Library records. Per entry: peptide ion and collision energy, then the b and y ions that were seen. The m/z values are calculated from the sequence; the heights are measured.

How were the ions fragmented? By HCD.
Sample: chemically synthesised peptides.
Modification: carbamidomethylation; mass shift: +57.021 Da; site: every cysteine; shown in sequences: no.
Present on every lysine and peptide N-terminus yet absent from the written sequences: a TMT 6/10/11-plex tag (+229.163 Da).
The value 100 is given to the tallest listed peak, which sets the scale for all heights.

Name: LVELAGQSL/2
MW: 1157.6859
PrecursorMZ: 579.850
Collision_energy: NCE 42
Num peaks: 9
132.102 16 y_1+
219.134 20 y_2+
343.254 25 b_1+
442.323 26 b_2+
571.365 100 b_3+
684.449 63 b_4+
755.486 24 b_5+
812.508 13 b_6+
940.567 2 b_7+

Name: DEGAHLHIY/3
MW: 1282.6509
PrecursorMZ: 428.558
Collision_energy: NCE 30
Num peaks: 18
182.081 32 y_1+
295.165 10 y_2+
341.687 6 y_5++
345.197 12 b_1+
370.182 43 b_5++
405.716 2 y_7++
426.724 23 b_6++
432.224 3 y_3+
470.238 2 y_8++
474.240 7 b_2+
495.254 100 b_7++
531.261 11 b_3+
545.308 3 y_4+
551.796 10 b_8++
602.298 18 b_4+
682.367 2 y_5+
739.357 18 b_5+
852.441 31 b_6+

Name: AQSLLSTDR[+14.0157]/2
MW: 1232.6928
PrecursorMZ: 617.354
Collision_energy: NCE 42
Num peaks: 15
189.135 100 y_1+
301.207 29 b_1+
304.162 6 y_2+
405.209 4 y_3+
429.266 20 b_2+
492.241 6 y_4+
516.298 37 b_3+
605.325 5 y_5+
629.382 35 b_4+
718.409 5 y_6+
742.466 13 b_5+
805.441 7 y_7+
829.498 5 b_6+
933.500 4 y_8+
1045.573 5 b_8+

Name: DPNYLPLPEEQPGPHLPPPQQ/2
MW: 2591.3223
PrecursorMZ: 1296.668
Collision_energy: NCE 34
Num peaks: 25
147.076 1 y_1+
275.135 2 y_2+
345.197 33 b_1+
372.188 22 y_3+
442.250 1 b_2+
469.241 61 y_4+
556.293 9 b_3+
566.293 100 y_5+
679.377 3 y_6+
719.356 31 b_4+
832.440 48 b_5+
929.493 6 b_6+
957.483 27 b_15++
1014.025 7 b_16++
1042.577 27 b_7+
1062.552 3 b_17++
1067.563 4 y_10+
1195.622 12 y_11+
1268.672 4 b_9+
1397.715 6 b_10+
1525.774 10 b_11+
1550.760 2 y_14+
1679.848 1 b_13+
1760.897 3 y_16+
1913.959 3 b_15+

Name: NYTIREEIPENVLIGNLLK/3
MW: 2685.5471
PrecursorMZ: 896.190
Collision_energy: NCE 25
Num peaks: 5
773.508 50 y_5+
844.446 50 b_12++
900.988 100 b_13++
957.530 100 b_14++
1099.605 50 b_17++

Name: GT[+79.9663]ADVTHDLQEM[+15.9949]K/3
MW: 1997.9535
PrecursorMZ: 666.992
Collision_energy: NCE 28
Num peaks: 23
376.276 20 y_1+
390.710 2 y_4++
468.206 12 b_2+
496.226 17 b_7++
523.311 18 y_2+
553.740 100 b_8++
573.295 20 y_7++
610.281 39 b_9++
623.819 7 y_8++
652.354 35 y_3+
654.270 19 b_4+
673.353 18 y_9++
674.311 33 b_10++
738.832 13 b_11++
753.338 9 b_5+
766.385 12 y_11++
780.412 25 y_4+
812.350 2 b_12++
854.386 3 b_6+
893.496 13 y_5+
1008.523 11 y_6+
1106.472 1 b_8+
1219.556 1 b_9+

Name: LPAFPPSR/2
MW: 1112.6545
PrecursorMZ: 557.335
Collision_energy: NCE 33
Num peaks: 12
175.119 28 y_1+
343.254 100 b_1+
359.204 3 y_3+
386.211 2 y_7++
440.307 2 b_2+
456.257 18 y_4+
511.344 15 b_3+
603.325 4 y_5+
658.413 31 b_4+
674.362 4 y_6+
771.415 84 y_7+
939.550 3 b_7+

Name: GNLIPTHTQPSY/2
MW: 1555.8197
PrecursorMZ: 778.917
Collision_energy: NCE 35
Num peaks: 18
182.081 5 y_1+
269.113 21 y_2+
287.192 3 b_1+
366.166 30 y_3+
401.235 17 b_2+
481.785 12 b_7++
494.225 1 y_4+
514.319 75 b_3+
532.309 21 b_8++
596.338 7 b_9++
627.403 100 b_4+
644.864 1 b_10++
724.456 2 b_5+
732.331 1 y_6+
825.503 22 b_6+
930.432 1 y_8+
962.562 3 b_7+
1063.610 1 b_8+

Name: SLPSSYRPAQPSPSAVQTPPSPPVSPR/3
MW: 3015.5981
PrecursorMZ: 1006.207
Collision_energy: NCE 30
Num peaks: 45
175.119 1 y_1+
272.172 4 y_2+
326.692 6 y_6++
359.204 5 y_3+
418.735 3 y_8++
467.261 45 y_9++
510.787 8 b_7++
517.785 2 y_10++
555.325 4 y_5+
559.314 5 b_8++
594.832 10 b_9++
652.378 19 y_6+
658.862 56 b_10++
707.388 4 b_11++
739.410 3 y_7+
750.904 27 b_12++
758.910 9 y_15++
799.430 2 b_13++
802.426 1 y_16++
836.462 18 y_8+
842.946 10 b_14++
850.952 10 y_17++
864.466 4 b_6+
878.465 20 b_15++
914.981 3 y_18++
927.999 19 b_16++
933.515 100 y_9+
992.029 23 b_17++
999.026 4 y_20++
1020.568 36 b_7+
1034.563 34 y_10+
1042.552 29 b_18++
1162.621 23 y_11+
1183.121 3 b_21++
1188.657 11 b_9+
1261.690 10 y_12+
1316.716 40 b_10+
1332.727 4 y_13+
1419.759 3 y_14+
1500.801 9 b_12+
1516.812 13 y_15+
1603.844 2 y_16+
1684.886 2 b_14+
1700.897 13 y_17+
1854.991 2 b_16+

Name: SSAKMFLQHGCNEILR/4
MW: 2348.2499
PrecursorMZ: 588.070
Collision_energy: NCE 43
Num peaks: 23
175.119 49 y_1+
288.203 9 y_2+
317.202 5 b_1+
401.287 14 y_3+
404.234 5 b_2+
416.768 69 b_4++
475.271 5 b_3+
482.289 91 b_5++
496.951 1 b_9+++
499.745 9 y_8++
515.959 5 b_10+++
530.330 7 y_4+
555.823 100 b_6++
569.302 3 b_11+++
607.316 3 b_12+++
612.365 46 b_7++
644.373 14 y_5+
650.331 3 b_13+++
676.394 38 b_8++
804.403 12 y_6+
861.425 46 y_7+
998.484 12 y_8+
1126.542 3 y_9+

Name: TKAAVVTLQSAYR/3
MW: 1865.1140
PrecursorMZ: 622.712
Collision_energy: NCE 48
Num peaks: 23
175.119 70 y_1+
331.218 16 b_1+
338.182 13 y_2+
344.742 23 b_2++
380.260 42 b_3++
409.219 8 y_3+
415.779 100 b_4++
465.313 72 b_5++
496.251 14 y_4+
514.847 38 b_6++
565.371 21 b_7++
624.310 10 y_5+
688.476 6 b_2+
737.394 10 y_6+
759.513 8 b_3+
830.550 11 b_4+
838.442 9 y_7+
929.618 7 b_5+
937.510 6 y_8+
1036.579 2 y_9+
1107.616 3 y_10+
1129.734 2 b_7+
1178.653 4 y_11+

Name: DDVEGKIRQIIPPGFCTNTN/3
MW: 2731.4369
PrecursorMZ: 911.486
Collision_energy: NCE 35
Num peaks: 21
133.061 11 y_1+
234.108 19 y_2+
345.197 19 b_1+
348.151 3 y_3+
460.224 29 b_2+
551.811 3 b_6++
608.353 25 b_7++
686.403 12 b_8++
688.335 10 b_4+
750.433 32 b_9++
806.975 84 b_10++
863.517 100 b_11++
910.372 3 y_8+
960.570 2 b_13++
989.080 20 b_14++
1007.425 20 y_9+
1062.615 15 b_15++
1142.630 4 b_16++
1193.154 2 b_17++
1250.175 4 b_18++
1726.026 4 b_11+